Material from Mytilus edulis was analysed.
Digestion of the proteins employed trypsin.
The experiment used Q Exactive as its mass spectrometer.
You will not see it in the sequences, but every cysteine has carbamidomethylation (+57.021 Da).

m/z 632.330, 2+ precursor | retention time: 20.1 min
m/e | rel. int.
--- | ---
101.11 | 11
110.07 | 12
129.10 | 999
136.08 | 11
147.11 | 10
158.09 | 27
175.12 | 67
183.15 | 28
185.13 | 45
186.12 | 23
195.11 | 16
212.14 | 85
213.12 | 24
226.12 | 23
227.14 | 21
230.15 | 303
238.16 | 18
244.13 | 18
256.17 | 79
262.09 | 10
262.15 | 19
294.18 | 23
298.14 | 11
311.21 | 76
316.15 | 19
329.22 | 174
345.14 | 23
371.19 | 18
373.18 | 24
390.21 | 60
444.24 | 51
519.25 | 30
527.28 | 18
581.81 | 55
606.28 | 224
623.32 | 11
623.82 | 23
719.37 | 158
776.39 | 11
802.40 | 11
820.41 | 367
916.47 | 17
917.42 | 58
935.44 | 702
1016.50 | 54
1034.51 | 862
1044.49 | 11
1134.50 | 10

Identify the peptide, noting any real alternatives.
TKVDTISEQSR - high

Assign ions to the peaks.
y1 +R: 175.12
y2 +S: 262.15
y3 +Q: 390.21
y4 +E: 519.25
y5 +S: 606.28
y6 +I: 719.37
y7 +T: 820.41
y8 +D: 935.44
y9 +V: 1034.51
y10 2+ +K: 581.81
b2 +TK: 230.15
b3 +V: 329.22
b4 +D: 444.24
y1-NH3: 158.09
y3-NH3: 373.18
y8-H2O: 917.42
y9-H2O: 1016.50
b2-H2O: 212.14
b2-NH3: 213.12
b3-H2O: 311.21
b5-H2O: 527.28
parent-NH3 2+: 623.82
internal VDT-H2O: 298.14
internal VDT: 316.15
internal SEQ: 345.14
Imm-K: 101.11

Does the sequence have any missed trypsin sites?
1, on the C-terminal side of K2.

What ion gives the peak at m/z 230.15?
m/z 230.15 is b2: the first 2 residues (TK), charge 1+.